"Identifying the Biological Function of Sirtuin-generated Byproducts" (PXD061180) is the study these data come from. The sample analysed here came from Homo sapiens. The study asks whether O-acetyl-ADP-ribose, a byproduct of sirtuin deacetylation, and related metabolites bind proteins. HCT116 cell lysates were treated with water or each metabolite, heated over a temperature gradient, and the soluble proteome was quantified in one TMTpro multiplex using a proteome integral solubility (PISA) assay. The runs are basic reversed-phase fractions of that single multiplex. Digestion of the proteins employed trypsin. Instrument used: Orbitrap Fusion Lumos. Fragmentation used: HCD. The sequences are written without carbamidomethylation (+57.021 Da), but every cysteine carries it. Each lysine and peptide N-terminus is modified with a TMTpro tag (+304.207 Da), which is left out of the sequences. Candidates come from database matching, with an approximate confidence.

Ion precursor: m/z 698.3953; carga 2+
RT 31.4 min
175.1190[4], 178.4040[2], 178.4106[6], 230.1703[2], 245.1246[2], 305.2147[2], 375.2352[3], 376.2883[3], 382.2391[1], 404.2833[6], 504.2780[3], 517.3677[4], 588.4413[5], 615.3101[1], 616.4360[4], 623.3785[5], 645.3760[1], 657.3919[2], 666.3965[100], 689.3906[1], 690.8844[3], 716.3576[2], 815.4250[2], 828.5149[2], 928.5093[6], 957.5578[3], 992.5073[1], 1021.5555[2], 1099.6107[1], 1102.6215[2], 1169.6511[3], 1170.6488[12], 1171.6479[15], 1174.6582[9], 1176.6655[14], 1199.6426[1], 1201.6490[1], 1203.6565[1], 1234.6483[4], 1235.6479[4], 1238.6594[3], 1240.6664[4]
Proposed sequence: VLVM[Oxidation]EEISR
Reliability: 0.99
Also possible: none
PTMs: oxidation on M4
Formula: C54[13C]7H107N13[15N]2O19S
Error: -0.2 ppm
Bond coverage: 6 of 8
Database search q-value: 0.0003
Protein match: Isovaleryl-CoA dehydrogenase, mitochondrial (IVD, P26440)
Species: Homo sapiens
Measured neutral mass: 1394.776 Da
Assigned peaks:
m/z 666.3965: precursor-CH4SO 2+
m/z 404.2833: b(1)
m/z 928.5093: y(8)-CH4SO
m/z 588.4413: a(3)
m/z 616.4360: b(3)
m/z 517.3677: b(2)
m/z 175.1190: y(1)
m/z 957.5578: b(6)-CH4SO
m/z 375.2352: y(3)
m/z 504.2780: y(4)
m/z 376.2883: a(1)
m/z 245.1246: y(2)-NH3
m/z 305.2147: intact tag
m/z 1021.5555: b(6)
m/z 815.4250: y(7)-CH4SO
m/z 716.3576: y(6)-CH4SO
m/z 828.5149: b(5)-CH4SO
m/z 615.3101: y(5)-H2O
m/z 992.5073: y(8)
m/z 689.3906: precursor-H2O 2+
m/z 1203.6565: b(8)-H2O